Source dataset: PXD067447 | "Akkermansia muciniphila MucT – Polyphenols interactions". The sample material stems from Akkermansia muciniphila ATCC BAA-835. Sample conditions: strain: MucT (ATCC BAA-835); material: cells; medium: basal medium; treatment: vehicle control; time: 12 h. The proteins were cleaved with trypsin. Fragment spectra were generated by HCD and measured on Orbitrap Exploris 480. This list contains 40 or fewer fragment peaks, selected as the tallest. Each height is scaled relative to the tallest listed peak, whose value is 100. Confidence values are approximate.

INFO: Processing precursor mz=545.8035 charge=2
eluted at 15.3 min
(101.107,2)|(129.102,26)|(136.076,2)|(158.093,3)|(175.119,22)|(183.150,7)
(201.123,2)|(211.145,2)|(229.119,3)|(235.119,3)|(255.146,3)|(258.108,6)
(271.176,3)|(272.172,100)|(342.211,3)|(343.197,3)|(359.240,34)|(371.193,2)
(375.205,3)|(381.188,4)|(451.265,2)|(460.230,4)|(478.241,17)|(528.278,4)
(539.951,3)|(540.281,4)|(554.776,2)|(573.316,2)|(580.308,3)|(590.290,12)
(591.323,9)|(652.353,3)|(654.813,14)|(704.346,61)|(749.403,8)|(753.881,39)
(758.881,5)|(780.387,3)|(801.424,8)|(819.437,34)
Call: LDLPHKDPR, 98%
PTMs: none
Precursor mass error: -0.6 ppm
Intensity explained: 45%
Bonds covered: 5 of 8
Source protein: Glyceraldehyde-3-phosphate dehydrogenase (Amuc_1417, B2UKW7)
Location: 187-195
Neutral mass: 1089.592 Da
Residues whose order the peaks leave open: L1-D2, H5-D7
Marked peaks: 272.17 is y2; 819.44 is b7; 175.12 is y1; 478.24 is PHKD internal; 749.40 is y6; 801.42 is b7-H2O; 381.19 is HKD internal; 229.12 is b2; 375.21 is y6(2+); 158.09 is y1-NH3; 652.35 is y5; 255.15 is y2-NH3; 101.11 is immonium K; 201.12 is a2